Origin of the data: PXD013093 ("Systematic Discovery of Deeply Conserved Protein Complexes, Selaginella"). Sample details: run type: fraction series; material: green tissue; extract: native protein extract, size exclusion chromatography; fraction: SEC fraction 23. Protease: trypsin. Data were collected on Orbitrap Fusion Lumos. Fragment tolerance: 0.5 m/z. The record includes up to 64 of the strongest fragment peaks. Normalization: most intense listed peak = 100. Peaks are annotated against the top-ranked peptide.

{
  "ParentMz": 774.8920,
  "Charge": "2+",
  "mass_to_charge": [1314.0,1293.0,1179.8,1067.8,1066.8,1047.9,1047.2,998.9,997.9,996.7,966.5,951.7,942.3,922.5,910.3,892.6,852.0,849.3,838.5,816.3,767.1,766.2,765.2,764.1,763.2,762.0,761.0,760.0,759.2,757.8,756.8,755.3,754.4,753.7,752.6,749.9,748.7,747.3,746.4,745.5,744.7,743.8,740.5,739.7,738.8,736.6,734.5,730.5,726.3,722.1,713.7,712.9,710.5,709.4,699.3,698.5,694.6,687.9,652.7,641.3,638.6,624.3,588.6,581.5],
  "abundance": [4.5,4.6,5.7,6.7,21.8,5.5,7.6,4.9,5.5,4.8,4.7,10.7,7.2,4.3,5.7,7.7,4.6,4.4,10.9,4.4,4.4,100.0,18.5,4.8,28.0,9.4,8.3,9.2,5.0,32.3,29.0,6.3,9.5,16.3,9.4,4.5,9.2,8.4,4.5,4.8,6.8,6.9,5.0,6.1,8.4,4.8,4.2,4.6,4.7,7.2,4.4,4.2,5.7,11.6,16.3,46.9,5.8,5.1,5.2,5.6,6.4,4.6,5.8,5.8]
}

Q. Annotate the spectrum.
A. b5-NH3 581.5 | b6-NH3 694.6 | y7 709.4 | y7 M+1 710.5 | prec-H2O++ 766.2 | y8 838.5 | y9 951.7 | y10 1066.8 | y10 M+1 1067.8 | y11 1179.8

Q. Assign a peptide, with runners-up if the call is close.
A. QQLIDLEASTSDTK
Confidence in the match: high, 99%